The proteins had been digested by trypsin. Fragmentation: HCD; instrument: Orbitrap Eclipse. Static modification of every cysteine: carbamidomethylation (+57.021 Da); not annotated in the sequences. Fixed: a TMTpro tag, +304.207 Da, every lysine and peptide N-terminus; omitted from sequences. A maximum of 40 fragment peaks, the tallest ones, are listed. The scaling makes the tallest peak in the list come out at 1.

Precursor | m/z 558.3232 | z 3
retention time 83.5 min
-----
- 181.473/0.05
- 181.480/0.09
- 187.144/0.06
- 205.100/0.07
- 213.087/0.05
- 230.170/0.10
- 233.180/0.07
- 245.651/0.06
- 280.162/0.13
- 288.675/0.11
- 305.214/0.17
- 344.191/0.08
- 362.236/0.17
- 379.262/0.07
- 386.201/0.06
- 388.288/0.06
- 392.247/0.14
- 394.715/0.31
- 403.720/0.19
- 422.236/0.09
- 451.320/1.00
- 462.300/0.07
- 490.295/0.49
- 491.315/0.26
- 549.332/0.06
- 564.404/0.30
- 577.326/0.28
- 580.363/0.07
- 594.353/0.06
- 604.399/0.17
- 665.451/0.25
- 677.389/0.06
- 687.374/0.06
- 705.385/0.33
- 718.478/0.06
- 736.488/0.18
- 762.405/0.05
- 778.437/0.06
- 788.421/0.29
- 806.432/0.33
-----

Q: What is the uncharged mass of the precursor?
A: Computed: 1671.948 Da. Method: (m/z − 1.00728) × 3.

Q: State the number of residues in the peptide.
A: It has 10 residues.

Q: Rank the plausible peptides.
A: GQSQTMATLK
Est. probability: 99%
Other contenders: none

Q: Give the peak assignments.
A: y1 451.32, b2 490.30, b4 705.39, b5 806.43, y2 564.40, b5-18 788.42, b3 577.33, y3 665.45, y4 736.49, b1 362.24, cleaved tag 305.21, a2 462.30, a3 549.33, y4-18 718.48, a4 677.39, b4-18 687.37, a5 778.44

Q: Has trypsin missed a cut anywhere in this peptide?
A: None.

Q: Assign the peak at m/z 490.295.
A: The ion b2 accounts for m/z 490.295: the first 2 residues (GQ), charge 1+.